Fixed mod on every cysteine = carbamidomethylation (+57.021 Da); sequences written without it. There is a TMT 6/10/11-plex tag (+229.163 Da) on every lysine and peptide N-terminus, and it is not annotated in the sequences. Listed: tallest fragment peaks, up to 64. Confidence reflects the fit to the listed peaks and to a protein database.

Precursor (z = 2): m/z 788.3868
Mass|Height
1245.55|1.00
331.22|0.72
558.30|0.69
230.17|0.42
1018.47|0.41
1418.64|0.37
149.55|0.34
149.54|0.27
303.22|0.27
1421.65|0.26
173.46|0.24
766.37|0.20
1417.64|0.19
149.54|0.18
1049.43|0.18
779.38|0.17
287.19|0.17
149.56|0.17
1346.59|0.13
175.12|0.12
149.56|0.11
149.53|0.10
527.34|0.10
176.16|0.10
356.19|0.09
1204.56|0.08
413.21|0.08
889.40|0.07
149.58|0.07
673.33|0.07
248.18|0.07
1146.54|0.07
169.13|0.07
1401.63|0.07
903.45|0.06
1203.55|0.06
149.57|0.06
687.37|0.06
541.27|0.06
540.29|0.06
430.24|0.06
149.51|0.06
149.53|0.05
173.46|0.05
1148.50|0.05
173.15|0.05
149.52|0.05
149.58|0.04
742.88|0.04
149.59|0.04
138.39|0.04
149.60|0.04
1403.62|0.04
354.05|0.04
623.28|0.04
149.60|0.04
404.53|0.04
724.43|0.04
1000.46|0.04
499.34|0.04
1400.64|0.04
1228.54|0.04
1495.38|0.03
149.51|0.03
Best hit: TPVCSEDQGPTR (confidence 0.99)
Chemical formula: C61[13C]4H107N18[15N]O24S
Theoretical neutral mass: 1574.7562 Da
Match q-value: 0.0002
Source protein: TBC1 domain family member 2B (TBC1D2B, Q9UPU7)
Location: 551-562
Taxon: Homo sapiens
Precursor neutral mass: 1574.759 Da
Matched peaks: 175.12 = y1+; 230.17 = tag ion; 303.22 = a1+; 331.22 = b1+; 356.19 = y3-NH3+; 413.21 = y4-NH3+; 430.24 = y4+; 499.34 = a3+; 527.34 = b3+; 540.29 = y5-H2O+; 541.27 = y5-NH3+; 558.30 = y5+; 623.28 = y11++; 673.33 = y6+; 687.37 = b4+; 779.38 = p-H2O++; 889.40 = y8+; 903.45 = b6+; 1000.46 = b7-H2O+; 1018.47 = b7+; 1049.43 = y9+; 1146.54 = b8+; 1148.50 = y10+; 1203.55 = b9+; 1204.56 = b9+ M+1; 1228.54 = y11-NH3+; 1245.55 = y11+

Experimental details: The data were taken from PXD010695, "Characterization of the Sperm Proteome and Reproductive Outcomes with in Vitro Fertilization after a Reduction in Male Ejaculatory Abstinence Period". Species of origin: Homo sapiens. Protease used: trypsin. Measured on Orbitrap Fusion (HCD).